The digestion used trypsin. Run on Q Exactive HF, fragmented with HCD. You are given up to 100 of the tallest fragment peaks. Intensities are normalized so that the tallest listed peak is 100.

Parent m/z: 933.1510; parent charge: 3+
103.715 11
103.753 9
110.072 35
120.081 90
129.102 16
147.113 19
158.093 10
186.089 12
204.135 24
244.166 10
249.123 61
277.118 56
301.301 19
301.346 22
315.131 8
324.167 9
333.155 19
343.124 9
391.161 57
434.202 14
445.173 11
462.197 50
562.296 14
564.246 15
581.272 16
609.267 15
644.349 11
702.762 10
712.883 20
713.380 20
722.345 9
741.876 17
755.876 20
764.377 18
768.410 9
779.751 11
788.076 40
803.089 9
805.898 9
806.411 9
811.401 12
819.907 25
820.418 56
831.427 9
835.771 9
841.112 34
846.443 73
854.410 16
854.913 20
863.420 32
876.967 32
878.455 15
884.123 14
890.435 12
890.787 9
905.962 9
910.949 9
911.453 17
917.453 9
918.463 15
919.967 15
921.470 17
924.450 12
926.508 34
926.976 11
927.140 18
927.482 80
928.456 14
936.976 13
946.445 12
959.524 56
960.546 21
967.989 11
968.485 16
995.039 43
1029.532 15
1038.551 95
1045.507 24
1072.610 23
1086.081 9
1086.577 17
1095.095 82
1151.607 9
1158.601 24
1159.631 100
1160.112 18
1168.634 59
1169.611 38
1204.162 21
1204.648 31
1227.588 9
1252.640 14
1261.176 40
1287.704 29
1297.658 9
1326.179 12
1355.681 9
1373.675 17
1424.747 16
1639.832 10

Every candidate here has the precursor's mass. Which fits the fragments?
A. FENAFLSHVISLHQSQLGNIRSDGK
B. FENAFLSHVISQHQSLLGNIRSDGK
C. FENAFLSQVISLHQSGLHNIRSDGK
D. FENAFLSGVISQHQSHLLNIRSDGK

FENAFLSHVISQHQSLLGNIRSDGK, choice B. b and y ions that find a matching peak: 26 for A, 36 for B, 16 for C and 16 for D.

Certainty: confident, 99%
Explained peaks: 110.072 -> H immonium, 120.081 -> F immonium, 129.102 -> y1-H2O, 147.113 -> y1, 158.093 -> internal NA-CO, 186.089 -> internal NA, 204.135 -> y2, 249.123 -> a2, 277.118 -> b2, 315.131 -> internal ENA, 324.167 -> internal SHV, 333.155 -> internal NAF, 391.161 -> b3, 434.202 -> a4, 445.173 -> b4-NH3, 462.197 -> b4, 562.296 -> y5, 581.272 -> a5, 609.267 -> b5, 644.349 -> y12++, 712.883 -> y13++, 713.380 -> y13++ isotope, 722.345 -> b6, 755.876 -> b13++, 768.410 -> y14-NH3++, 811.401 -> b14-NH3++, 819.907 -> b14++, 820.418 -> y15++, 841.112 -> y23+++, 846.443 -> y8, 854.410 -> b15-H2O++, 854.913 -> b15-NH3++, 863.420 -> b15++, 876.967 -> y16++, 884.123 -> y24+++, 910.949 -> b16-H2O++, 911.453 -> b16-NH3++, 919.967 -> b16++, 926.508 -> y17++, 927.140 -> precursor-H2O+++, 927.482 -> precursor-NH3+++, 946.445 -> b8, 959.524 -> y9, 967.989 -> b17-NH3++, 968.485 -> b17-NH3++ isotope, 995.039 -> y18++, 1029.532 -> y19-H2O++, 1038.551 -> y19++, 1045.507 -> b9, 1072.610 -> y10, 1086.081 -> y20-H2O++, 1086.577 -> y20-NH3++, 1095.095 -> y20++, 1158.601 -> b10, 1159.631 -> y11, 1160.112 -> y21-NH3++, 1168.634 -> y21++, 1204.162 -> y22++, 1252.640 -> y23-NH3++, 1261.176 -> y23++, 1287.704 -> y12, 1297.658 -> b23++, 1326.179 -> b24++, 1355.681 -> b12-H2O, 1373.675 -> b12, 1424.747 -> y13, 1639.832 -> y15